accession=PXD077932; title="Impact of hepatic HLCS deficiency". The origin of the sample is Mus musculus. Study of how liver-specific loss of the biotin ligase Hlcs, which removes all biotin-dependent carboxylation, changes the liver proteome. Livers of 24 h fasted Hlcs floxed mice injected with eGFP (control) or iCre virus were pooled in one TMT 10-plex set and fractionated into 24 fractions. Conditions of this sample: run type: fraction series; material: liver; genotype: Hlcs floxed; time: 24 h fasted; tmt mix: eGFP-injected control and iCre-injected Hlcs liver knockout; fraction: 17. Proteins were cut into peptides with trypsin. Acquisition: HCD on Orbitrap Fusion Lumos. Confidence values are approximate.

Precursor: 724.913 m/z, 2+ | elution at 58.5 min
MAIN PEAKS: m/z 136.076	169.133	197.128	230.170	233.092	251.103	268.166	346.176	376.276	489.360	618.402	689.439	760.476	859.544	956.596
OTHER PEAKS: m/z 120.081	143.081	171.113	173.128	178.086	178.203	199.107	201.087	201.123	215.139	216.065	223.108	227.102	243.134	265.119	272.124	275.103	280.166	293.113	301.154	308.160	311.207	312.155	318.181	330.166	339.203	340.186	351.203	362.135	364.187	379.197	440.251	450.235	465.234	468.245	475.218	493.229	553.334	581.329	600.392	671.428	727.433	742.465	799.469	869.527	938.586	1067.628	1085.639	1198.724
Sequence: YSLEPVAAELK[+229.1629] [99%]
PTMs: a TMT 6/10/11-plex tag on K11 | Chemical formula: C64[13C]4H110N13[15N]O20 | Calculated monoisotopic mass: 1447.8125 Da | Matched intensity: 93% | Bonds covered: 9 of 10 | Source protein: Phosphoglycerate kinase 1 (Pgk1, P09411) | Location: 76-86 | Organism: Mus musculus | Measured neutral mass: 1447.811 Da | Residues whose order the peaks leave open: Y1-S2
What each peak is: 136.076 (Imm-Y), 143.081 (internal-AA), 169.133 (internal-PV-28), 171.113 (internal-VA), 173.128 (internal-SL-28), 197.128 (internal-PV), 199.107 (internal-EP-28), 201.087 (internal-AE), 201.123 (internal-SL), 215.139 (internal-LE-28), 223.108 (a2), 227.102 (internal-EP), 230.170 (intact tag), 233.092 (b2-18), 243.134 (internal-LE), 251.103 (b2), 268.166 (internal-PVA), 272.124 (internal-AAE), 312.155 (internal-SLE-18), 330.166 (internal-SLE), 339.203 (internal-PVAA), 340.186 (internal-LEP), 346.176 (b3-18), 364.187 (b3), 376.276 (y1), 465.234 (a4), 468.245 (internal-PVAAE), 475.218 (b4-18), 489.360 (y2), 493.229 (b4), 581.329 (internal-PVAAEL), 600.392 (y3-18), 618.402 (y3), 671.428 (y4-18), 689.439 (y4), 742.465 (y5-18), 760.476 (y5), 859.544 (y6), 938.586 (y7-18), 956.596 (y7), 1067.628 (y8-18), 1085.639 (y8), 1198.724 (y9)